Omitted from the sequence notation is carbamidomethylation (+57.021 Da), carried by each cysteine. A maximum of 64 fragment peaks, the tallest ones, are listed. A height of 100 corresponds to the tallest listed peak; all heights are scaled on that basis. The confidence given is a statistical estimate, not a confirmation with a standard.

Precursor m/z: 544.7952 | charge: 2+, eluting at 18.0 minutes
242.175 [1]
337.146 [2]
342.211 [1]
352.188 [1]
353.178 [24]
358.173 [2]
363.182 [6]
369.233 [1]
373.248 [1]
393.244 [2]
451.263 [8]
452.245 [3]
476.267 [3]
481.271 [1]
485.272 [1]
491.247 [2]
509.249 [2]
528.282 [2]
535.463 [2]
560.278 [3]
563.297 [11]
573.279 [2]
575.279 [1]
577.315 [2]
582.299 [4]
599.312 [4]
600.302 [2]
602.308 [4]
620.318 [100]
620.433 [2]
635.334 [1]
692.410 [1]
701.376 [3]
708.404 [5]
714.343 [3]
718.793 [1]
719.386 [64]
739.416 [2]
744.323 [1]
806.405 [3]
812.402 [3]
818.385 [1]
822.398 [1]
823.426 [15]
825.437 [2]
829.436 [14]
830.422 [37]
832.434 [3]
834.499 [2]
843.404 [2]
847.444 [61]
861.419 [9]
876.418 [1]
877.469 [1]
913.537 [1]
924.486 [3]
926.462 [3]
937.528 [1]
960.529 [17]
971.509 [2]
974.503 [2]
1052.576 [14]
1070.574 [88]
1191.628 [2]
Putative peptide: QLQVGSLDTK
P(correct): 0.99
Theoretical neutral mass: 1087.5873 Da
Protein: Cytochrome b5 heme-binding domain-containing protein (PDIGIT_LOCUS10876, A0A9W4XU63)
Peaks accounted for:
a3: 342.211
b3-NH3: 353.178
y3: 363.182
b4-H2O: 451.263
b4-NH3: 452.245
y4: 476.267
y5: 563.297
y6-H2O: 602.308
y6: 620.318
y7-H2O: 701.376
y7: 719.386
b8-H2O: 823.426
y8-H2O: 829.436
y8-NH3: 830.422
y8: 847.444
y9: 960.529

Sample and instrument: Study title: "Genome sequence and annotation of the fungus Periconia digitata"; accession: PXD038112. The biological source of the sample is Periconia digitata. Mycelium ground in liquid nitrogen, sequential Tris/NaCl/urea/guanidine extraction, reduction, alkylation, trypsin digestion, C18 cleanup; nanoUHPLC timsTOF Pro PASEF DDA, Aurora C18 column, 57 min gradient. Sample conditions: strain: Y3 (CNCM I-4278); material: mycelium. The proteins had been digested by trypsin. Instrument: timsTOF Pro.